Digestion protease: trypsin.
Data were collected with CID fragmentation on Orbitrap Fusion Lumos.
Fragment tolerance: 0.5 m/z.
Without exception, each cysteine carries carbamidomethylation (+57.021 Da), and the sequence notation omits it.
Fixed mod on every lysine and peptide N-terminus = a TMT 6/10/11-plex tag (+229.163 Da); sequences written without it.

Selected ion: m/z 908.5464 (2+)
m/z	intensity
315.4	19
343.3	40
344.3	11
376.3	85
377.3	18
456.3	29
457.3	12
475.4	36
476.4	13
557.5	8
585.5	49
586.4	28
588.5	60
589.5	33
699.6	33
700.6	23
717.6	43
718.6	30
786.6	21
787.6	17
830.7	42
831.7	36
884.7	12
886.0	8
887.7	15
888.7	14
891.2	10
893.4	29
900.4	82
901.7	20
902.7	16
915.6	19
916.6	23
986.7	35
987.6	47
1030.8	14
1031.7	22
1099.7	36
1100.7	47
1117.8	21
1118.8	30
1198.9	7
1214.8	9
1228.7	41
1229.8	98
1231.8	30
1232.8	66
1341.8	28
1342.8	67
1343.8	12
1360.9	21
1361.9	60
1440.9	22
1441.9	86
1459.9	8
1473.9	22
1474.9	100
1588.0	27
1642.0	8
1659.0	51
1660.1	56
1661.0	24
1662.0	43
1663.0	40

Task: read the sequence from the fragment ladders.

The precursor ion (m/z 908.5464, charge 2+) has a neutral mass of 1815.078 Da.

Reading the y ions from the C-terminus, with water plus a proton (19.018) as the start:
y1 376.3: +357.3 = K(+229.16)
y2 475.4: +99.1 = V
y3 588.5: +113.1 = L/I
y4 717.6: +129.1 = E
y5 830.7: +113.1 = L/I
y6 901.7: +71.0 = A
y7 1030.8: +129.1 = E
y8 1117.8: +87.0 = S
y9 1231.8: +114.0 = N
y10 1360.9: +129.1 = E
y11 1473.9: +113.0 = L/I
From the end of the y ladder to the whole peptide (MH+): 342.2 = L/I with the terminal +229.16

b ladder, starting at 1.007 for a proton, read from the N-terminus:
b1 343.3: +342.3 = L/I with the terminal +229.16
b2 456.3: +113.0 = L/I
b3 585.5: +129.2 = E
b4 699.6: +114.1 = N
b5 786.6: +87.0 = S
b6 915.6: +129.0 = E
b7 986.7: +71.1 = A
b8 1099.7: +113.0 = L/I
b9 1228.7: +129.0 = E
b10 1341.8: +113.1 = L/I
b11 1440.9: +99.1 = V
The whole peptide (MH+ - H2O) lies 357.2 above the last b ion, matching K(+229.16)

The matching peptide is ILENSEALELVK; 1815.076 Da is its calculated mass. The masses do not tell L from I, so that choice is not read from the ladders.

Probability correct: 0.99
Identified fragments:
y1 376.3
y2 475.4
y3 588.5
y4 717.6
y5 830.7
y6 901.7
y7 1030.8
y8 1117.8
y9 1231.8
y10 1360.9
y11 1473.9
b1 343.3
b2 456.3
b3 585.5
b4 699.6
b5 786.6
b6 915.6
b7 986.7
b8 1099.7
b9 1228.7
b10 1341.8
b11 1440.9
y6-NH3 884.7
y9-NH3 1214.8
a1 315.4
a3 557.5
y1 M+1 377.3
b2 M+1 457.3
y2 M+1 476.4